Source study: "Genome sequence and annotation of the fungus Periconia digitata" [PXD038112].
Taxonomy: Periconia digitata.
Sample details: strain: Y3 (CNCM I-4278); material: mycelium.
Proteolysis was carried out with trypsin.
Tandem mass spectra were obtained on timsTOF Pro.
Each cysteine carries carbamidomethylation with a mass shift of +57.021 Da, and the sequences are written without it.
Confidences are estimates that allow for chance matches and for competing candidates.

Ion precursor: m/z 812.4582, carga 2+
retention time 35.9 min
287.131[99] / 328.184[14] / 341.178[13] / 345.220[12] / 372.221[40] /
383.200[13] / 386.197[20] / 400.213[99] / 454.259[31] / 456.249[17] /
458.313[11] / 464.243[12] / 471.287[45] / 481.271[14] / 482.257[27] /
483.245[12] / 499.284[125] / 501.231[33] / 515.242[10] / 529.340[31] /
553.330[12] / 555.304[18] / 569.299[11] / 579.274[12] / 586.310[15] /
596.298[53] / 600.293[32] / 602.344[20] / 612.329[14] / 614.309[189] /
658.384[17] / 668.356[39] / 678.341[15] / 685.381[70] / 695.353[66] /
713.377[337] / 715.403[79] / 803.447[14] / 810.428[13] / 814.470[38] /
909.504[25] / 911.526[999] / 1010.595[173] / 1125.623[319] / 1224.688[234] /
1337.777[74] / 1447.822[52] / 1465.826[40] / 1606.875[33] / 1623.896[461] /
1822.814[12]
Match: TGQIVDVPVGEALLGR
Confidence in the match: 99%
Chemical formula: C71H122N20O23 | Mass error: +1.6 ppm | Explained intensity: 89% | Backbone bonds with an ion: 11 of 15 | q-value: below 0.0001 | Protein's organism: Periconia digitata | Precursor neutral mass: 1622.902 Da | Residues whose order the peaks leave open: T1-G2, A12-L13, L14-R16
Annotation:
m/z 345.220: y3+
m/z 529.340: y5+
m/z 658.384: y6+
m/z 715.403: y7+
m/z 814.470: y8+
m/z 911.526: y9+
m/z 1010.595: y10+
m/z 1125.623: y11+
m/z 1224.688: y12+
m/z 1337.777: y13+
m/z 1465.826: y14+
m/z 287.131: b3+
m/z 400.213: b4+
m/z 499.284: b5+
m/z 614.309: b6+
m/z 713.377: b7+
m/z 810.428: b8+
m/z 909.504: b9+
m/z 1447.822: y14-H2O+
m/z 481.271: b5-H2O+
m/z 482.257: b5-NH3+
m/z 596.298: b6-H2O+
m/z 372.221: a4+
m/z 471.287: a5+
m/z 685.381: a7+
m/z 803.447: prec-H2O++
m/z 1623.896: prec+
m/z 328.184: internal IVD